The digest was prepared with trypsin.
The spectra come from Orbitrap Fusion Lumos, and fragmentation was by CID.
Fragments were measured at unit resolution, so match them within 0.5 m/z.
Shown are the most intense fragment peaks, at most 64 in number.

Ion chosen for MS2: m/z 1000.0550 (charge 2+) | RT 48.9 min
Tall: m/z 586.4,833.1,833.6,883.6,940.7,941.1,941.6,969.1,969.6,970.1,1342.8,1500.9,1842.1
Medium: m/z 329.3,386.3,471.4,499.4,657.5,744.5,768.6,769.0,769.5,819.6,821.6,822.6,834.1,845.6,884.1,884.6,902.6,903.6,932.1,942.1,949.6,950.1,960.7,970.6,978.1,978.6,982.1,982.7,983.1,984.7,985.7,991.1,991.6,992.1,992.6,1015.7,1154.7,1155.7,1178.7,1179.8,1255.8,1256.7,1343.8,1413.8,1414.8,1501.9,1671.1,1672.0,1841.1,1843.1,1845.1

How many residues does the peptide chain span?
It contains 15 residues.

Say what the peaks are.
y5: 821.6
y6: 984.7
y8: 1154.7
y9: 1255.8
y10: 1342.8
y11: 1413.8
y12: 1500.9
y14: 1671.1
b1: 329.3
b2: 386.3
b3: 499.4
b4: 586.4
b5: 657.5
b6: 744.5
b7: 845.6
b8: 902.6
b9: 1015.7
b10: 1178.7
b11++: 768.6
b12++: 833.1
b13++: 883.6
b14++: 940.7
a3: 471.4
precursor-H2O++: 991.1
y5 isotope: 822.6
b8 isotope: 903.6
y6 isotope: 985.7
y8 isotope: 1155.7
b10 isotope: 1179.8
y9 isotope: 1256.7
y10 isotope: 1343.8
y11 isotope: 1414.8
y12 isotope: 1501.9
y14 isotope: 1672.0

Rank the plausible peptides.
{"(+229.16)-VGLSASTGLYK(+229.16)ETNT": "99%"}

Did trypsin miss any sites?
The sequence shows 1: after K11.

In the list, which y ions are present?
y5, y6, y8, y9, y10, y11, y12 and y14.